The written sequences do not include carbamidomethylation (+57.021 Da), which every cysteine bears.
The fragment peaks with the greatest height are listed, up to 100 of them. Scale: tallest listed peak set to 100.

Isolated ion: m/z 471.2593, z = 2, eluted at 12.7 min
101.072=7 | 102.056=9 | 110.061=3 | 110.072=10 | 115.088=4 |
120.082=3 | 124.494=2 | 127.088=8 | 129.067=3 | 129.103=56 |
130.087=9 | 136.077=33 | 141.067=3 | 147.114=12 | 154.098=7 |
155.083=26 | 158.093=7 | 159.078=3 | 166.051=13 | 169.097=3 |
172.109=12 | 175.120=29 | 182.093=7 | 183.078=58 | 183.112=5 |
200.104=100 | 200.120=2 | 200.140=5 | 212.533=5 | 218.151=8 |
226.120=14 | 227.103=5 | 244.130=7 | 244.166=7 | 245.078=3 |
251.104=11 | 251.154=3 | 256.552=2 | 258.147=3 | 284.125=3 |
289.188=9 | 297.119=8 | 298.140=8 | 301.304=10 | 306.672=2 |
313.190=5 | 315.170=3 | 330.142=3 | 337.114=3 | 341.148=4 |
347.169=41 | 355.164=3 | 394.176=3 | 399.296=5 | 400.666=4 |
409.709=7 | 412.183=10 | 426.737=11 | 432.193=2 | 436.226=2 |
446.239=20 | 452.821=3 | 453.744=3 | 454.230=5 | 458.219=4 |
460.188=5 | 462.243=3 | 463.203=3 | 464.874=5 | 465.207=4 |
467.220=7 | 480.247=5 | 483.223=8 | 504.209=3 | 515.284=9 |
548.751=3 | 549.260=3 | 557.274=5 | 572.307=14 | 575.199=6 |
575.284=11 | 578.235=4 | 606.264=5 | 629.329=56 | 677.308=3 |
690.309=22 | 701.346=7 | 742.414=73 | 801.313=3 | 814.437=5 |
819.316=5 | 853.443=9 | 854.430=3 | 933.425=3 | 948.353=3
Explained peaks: 147.114 = y1 | 218.151 = y2 | 289.188 = y3 | 515.284 = y5 | 258.147 = y5++ | 572.307 = y6 | 629.329 = y7 | 315.170 = y7++ | 742.414 = y8 | 200.104 = b2 | 313.190 = b3 | 129.103 = y1-H2O | 130.087 = y1-NH3 | 200.140 = y2-H2O | 853.443 = y9-NH3 | 426.737 = y9-H2O++ | 182.093 = b2-H2O | 183.078 = b2-NH3 | 172.109 = a2 | 127.088 = int GP-CO | 155.083 = int GP | 227.103 = int PE | 284.125 = int GPE | 298.140 = int PEA | 341.148 = int GGPE | 355.164 = int GPEA | 101.072 = Imm-Q | 102.056 = Imm-E
Possible sequences:
- AQLGGPEAAK | near certain, 99%
Modified residues: none | Theoretical neutral mass: 940.4978 Da | Precursor error: +6.6 ppm | Matched intensity: 54% | Bonds covered: 7 of 9 | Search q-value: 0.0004 | Measured neutral mass: 940.504 Da | Order taken from the database: A1-Q2, P6-E7
Another precursor seems to contribute: QADYDKDEVGDR (3+), giving 175.120 = y1 | 347.169 = y3 | 446.239 = y4 | 575.284 = y5 | 690.309 = y6

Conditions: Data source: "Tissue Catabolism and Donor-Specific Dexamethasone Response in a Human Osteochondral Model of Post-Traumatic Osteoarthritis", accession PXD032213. Organism of origin: Homo sapiens. Recorded for this sample: material: explant culture medium; clinical group: normal (Collins grade 0-1); treatment: mechanical injury + TNF-alpha/IL-6/sIL-6R; dose: 60% strain impact; 25 ng/mL TNF-alpha + 50 ng/mL IL-6 + 250 ng/mL sIL-6R; time: pooled medium days 3-21; medium: low-glucose phenol red-free DMEM. The proteins underwent trypsin digestion. Fragmentation: HCD; instrument: Q Exactive HF-X.